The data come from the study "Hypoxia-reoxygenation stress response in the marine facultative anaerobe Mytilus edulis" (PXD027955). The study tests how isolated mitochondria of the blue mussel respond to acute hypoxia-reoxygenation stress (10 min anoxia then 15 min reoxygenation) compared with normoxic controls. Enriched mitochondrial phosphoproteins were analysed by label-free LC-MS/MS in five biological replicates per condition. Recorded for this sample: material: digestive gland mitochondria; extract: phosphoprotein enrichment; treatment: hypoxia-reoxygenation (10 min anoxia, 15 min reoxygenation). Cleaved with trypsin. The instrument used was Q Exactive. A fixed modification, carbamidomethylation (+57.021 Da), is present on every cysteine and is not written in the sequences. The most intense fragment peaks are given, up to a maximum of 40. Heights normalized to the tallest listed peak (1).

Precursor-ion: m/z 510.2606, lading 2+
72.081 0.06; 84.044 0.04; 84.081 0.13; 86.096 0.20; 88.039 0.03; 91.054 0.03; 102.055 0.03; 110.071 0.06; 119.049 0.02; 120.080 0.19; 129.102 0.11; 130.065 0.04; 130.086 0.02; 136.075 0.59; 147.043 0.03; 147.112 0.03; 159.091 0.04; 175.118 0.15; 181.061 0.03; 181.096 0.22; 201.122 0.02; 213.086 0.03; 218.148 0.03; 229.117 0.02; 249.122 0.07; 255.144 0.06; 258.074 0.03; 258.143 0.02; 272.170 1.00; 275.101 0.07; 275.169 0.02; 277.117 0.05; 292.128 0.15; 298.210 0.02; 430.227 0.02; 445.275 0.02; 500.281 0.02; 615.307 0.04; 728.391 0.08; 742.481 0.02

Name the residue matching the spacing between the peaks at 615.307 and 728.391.
It works out to 113.084, which fits leucine or isoleucine (L/I) (residue mass 113.084).

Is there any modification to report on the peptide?
No.

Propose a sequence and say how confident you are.
YQIDLDPR (0.99)

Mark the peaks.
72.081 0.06 [none]; 84.044 0.04 [imm(Q-NH3)]; 84.081 0.13 [none]; 86.096 0.20 [imm(L/I)]; 88.039 0.03 [imm(D)]; 91.054 0.03 [none]; 102.055 0.03 [none]; 110.071 0.06 [none]; 119.049 0.02 [none]; 120.080 0.19 [none]; 129.102 0.11 [none]; 130.065 0.04 [none]; 130.086 0.02 [none]; 136.075 0.59 [imm(Y)]; 147.043 0.03 [none]; 147.112 0.03 [none]; 159.091 0.04 [none]; 175.118 0.15 [y1]; 181.061 0.03 [none]; 181.096 0.22 [none]; 201.122 0.02 [internal ID-CO]; 213.086 0.03 [internal DP]; 218.148 0.03 [none]; 229.117 0.02 [internal ID]; 249.122 0.07 [none]; 255.144 0.06 [y2-NH3]; 258.074 0.03 [none]; 258.143 0.02 [none]; 272.170 1.00 [y2]; 275.101 0.07 [b2-NH3]; 275.169 0.02 [none]; 277.117 0.05 [none]; 292.128 0.15 [b2]; 298.210 0.02 [none]; 430.227 0.02 [none]; 445.275 0.02 [none]; 500.281 0.02 [y4]; 615.307 0.04 [y5]; 728.391 0.08 [y6]; 742.481 0.02 [none]

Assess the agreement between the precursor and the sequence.
Calculation gives m/z 510.2615, hence an error of -1.7 ppm.

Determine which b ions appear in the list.
b2.